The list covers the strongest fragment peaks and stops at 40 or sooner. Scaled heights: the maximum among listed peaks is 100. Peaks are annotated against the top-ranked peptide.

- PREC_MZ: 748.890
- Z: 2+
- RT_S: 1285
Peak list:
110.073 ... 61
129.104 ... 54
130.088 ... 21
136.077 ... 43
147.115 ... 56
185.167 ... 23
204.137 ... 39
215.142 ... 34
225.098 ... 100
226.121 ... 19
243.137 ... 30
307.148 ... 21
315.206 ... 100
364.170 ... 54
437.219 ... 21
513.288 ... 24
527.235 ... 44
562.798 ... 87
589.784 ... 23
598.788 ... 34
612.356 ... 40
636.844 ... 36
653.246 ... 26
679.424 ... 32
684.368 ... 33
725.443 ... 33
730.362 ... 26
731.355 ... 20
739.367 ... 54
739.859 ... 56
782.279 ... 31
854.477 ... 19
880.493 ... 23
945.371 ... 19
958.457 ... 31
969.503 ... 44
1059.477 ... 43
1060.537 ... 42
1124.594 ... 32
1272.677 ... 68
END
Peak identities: no assignments
Shortlist: unidentified
Neutral mass: 1495.765 Da

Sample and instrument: The specimen is from Homo sapiens. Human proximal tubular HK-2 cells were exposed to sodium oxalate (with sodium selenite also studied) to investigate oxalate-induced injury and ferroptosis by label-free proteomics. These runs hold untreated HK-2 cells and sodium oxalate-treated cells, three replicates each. The sample: strain: HK-2; material: cells. Proteins were proteolysed with trypsin. Mass spectrometer: Q Exactive. Fragmentation method: HCD.